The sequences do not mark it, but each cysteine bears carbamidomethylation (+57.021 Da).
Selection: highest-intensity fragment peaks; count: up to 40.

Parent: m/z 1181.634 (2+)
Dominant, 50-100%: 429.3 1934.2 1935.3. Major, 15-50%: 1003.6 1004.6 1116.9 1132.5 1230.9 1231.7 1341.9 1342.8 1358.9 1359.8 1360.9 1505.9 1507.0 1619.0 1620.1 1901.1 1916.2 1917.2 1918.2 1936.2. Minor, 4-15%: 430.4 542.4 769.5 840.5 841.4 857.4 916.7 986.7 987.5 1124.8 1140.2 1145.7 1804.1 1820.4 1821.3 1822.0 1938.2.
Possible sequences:
1) NPLTGNFLFQNISFNLLPGQK (confidence 0.99)
PTMs: none | Cleavages seen: 11 of 20 | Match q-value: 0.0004 | Protein match: ABC transporter ATP binding protein (mhp171, Q601N1) | Protein positions: 329-349 | Precursor neutral mass: 2361.253 Da
Explained peaks:
- 429.3: y(4)
- 542.4: y(5)
- 769.5: y(7)
- 916.7: y(8)
- 1003.6: y(9)
- 1116.9: y(10)
- 1230.9: y(11)
- 1358.9: y(12)
- 1505.9: y(13)
- 1619.0: y(14)
- 1124.8: y(20)^2+
- 857.4: b(8)
- 1132.5: b(10)
- 1934.2: b(17)
- 840.5: b(8)-NH3
- 1804.1: b(16)-NH3
- 1916.2: b(17)-H2O
- 986.7: b(9)-H2O or y(9)-NH3
- 1341.9: b(12)-H2O or y(12)-NH3
- 430.4: y(4) 13C
- 1231.7: y(11) 13C
- 1507.0: y(13) 13C
- 1620.1: y(14) 13C
- 1935.3: b(17) 13C

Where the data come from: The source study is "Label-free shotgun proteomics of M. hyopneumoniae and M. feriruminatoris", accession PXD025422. Organisms in this study: Mesomycoplasma hyopneumoniae 232 and Mycoplasma feriruminatoris. Conditions of this sample: strain: 232; material: cells; medium: Hayflick medium without glucose with 0.5% sodium pyruvate; time: 48 h growth. Digestion was done with trypsin. Run on LTQ Orbitrap Velos, fragmented with CID. The fragment scans are low resolution (about ±0.5 m/z).